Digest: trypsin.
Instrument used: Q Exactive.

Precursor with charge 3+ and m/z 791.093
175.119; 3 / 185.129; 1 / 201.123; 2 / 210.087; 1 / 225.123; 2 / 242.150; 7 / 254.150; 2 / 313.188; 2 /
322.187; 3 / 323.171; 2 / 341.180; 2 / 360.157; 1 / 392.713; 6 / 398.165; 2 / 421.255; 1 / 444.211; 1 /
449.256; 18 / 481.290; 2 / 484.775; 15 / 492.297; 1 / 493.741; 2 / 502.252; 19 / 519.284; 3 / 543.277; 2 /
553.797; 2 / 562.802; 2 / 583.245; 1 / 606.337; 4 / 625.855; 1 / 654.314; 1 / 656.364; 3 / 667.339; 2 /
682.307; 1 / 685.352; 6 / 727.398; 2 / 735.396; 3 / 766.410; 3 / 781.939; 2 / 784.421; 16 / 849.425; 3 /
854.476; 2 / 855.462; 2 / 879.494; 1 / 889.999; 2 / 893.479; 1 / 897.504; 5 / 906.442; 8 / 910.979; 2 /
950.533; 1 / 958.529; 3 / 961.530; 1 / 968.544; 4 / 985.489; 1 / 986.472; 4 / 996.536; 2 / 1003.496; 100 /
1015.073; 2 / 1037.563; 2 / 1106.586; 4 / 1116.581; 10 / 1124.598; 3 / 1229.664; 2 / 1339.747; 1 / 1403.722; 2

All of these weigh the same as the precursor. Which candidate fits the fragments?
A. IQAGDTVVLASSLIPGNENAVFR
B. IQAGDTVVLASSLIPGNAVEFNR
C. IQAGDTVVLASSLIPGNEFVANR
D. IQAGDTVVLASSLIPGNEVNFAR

IQAGDTVVLASSLIPGNENAVFR, listed as A. b and y ions matched to peaks: 18 for A, 15 for B, 16 for C and 16 for D.

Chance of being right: 0.99
Peak identities: 175.119 y1+, 322.187 y2+, 421.255 y3+, 492.297 y4+, 606.337 y5+, 849.425 y7+, 906.442 y8+, 1003.496 y9+, 502.252 y9++, 1116.581 y10+, 1229.664 y11+, 1403.722 y13+, 242.150 b2+, 313.188 b3+, 685.352 b7+, 784.421 b8+, 897.504 b9+, 968.544 b10+, 985.489 y9-H2O+, 986.472 y9-NH3+, 493.741 y9-NH3++, 225.123 b2-NH3+, 667.339 b7-H2O+, 766.410 b8-H2O+, 879.494 b9-H2O+, 950.533 b10-H2O+, 1037.563 b11-H2O+, 1124.598 b12-H2O+, 185.129 internal LA, 201.123 internal TV, 398.165 internal PGNE, 583.245 internal PGNENA